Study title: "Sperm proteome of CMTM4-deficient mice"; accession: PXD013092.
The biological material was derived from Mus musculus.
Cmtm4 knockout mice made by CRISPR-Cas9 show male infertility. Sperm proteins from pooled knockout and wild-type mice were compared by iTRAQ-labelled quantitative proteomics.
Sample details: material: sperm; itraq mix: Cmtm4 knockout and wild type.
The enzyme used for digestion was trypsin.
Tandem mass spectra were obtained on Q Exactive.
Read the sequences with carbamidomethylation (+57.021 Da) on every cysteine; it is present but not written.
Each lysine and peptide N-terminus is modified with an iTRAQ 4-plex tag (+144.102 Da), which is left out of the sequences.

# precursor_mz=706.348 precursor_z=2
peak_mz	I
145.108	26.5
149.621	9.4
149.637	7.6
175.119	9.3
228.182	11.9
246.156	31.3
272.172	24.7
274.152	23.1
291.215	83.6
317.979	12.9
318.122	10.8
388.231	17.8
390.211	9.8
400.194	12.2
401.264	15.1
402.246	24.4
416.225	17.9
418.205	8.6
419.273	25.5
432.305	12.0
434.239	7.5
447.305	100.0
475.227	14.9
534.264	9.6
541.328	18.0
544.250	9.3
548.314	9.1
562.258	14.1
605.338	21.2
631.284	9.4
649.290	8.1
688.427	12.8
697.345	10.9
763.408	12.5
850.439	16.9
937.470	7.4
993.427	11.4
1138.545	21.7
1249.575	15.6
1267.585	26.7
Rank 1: EGSGSSGTGEQK
Est. probability: 99%
Chemical formula: C50[13C]6H94N16[15N]2O24
Intensity explained: 58%
Cleavages seen: 9 of 11
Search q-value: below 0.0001
Organism: Mus musculus
Observed mass: 1410.681 Da
Order not fixed by the main ion series: G2-S3, G7-T8
Annotation: 291.215 -> y_1+, 419.273 -> y_2+, 548.314 -> y_3+, 605.338 -> y_4+, 763.408 -> y_6+, 850.439 -> y_7+, 937.470 -> y_8+, 1138.545 -> y_11+, 274.152 -> b_1+, 418.205 -> b_3+, 475.227 -> b_4+, 562.258 -> b_5+, 649.290 -> b_6+, 993.427 -> b_10+, 401.264 -> y_2-H2O+, 402.246 -> y_2-NH3+, 400.194 -> b_3-H2O+, 544.250 -> b_5-H2O+, 631.284 -> b_6-H2O+, 246.156 -> a_1+, 390.211 -> a_3+, 534.264 -> a_5+, 697.345 -> precursor-H2O++, 145.108 -> whole tag